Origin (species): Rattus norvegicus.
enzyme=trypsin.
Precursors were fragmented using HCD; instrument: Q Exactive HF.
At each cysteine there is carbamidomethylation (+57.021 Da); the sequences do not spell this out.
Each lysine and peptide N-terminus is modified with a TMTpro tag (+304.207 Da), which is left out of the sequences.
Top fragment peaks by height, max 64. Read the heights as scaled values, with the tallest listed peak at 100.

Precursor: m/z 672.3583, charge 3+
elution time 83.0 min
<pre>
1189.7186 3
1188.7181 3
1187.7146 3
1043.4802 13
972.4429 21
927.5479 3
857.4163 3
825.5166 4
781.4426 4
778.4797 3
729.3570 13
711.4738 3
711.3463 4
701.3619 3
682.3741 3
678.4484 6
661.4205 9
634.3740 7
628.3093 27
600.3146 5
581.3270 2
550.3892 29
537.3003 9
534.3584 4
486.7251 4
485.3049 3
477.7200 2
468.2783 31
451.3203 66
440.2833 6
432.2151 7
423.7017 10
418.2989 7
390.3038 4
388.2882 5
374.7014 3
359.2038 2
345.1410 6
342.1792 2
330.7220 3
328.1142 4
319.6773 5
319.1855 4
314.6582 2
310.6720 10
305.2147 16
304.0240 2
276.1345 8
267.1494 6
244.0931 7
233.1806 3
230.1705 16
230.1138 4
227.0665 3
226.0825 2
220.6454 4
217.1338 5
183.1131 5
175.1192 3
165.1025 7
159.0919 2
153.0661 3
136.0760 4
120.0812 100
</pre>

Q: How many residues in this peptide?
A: 11 residues in total.

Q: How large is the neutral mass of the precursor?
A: From (m/z − 1.00728) × 3 we get 2014.053 Da.

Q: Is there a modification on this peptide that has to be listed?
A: Nope.

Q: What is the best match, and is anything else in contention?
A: YCTQDAFFQVK [99%]

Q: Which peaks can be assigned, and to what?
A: 120.0812 immonium F | 136.0760 immonium Y | 230.1138 int TQ | 244.0931 int QD | 276.1345 int FQ | 305.2147 whole tag | 345.1410 int TQD | 440.2833 a1 | 451.3203 y1 | 468.2783 b1 | 550.3892 y2 | 600.3146 a2 | 628.3093 b2 | 661.4205 y3-NH3 | 678.4484 y3 | 701.3619 a3 | 711.3463 b3-H2O | 729.3570 b3 | 825.5166 y4 | 857.4163 b4 | 972.4429 b5 | 1043.4802 b6

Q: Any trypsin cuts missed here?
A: None were missed.

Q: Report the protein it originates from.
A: Delta(3,5)-Delta(2,4)-dienoyl-CoA isomerase, mitochondrial (Ech1, Q62651), residues 185 to 195.

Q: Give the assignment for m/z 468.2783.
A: The peak at m/z 468.2783 is b1: the first residue (Y), charge 1+.

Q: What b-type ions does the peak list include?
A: b1, b2, b3, b4, b5 and b6.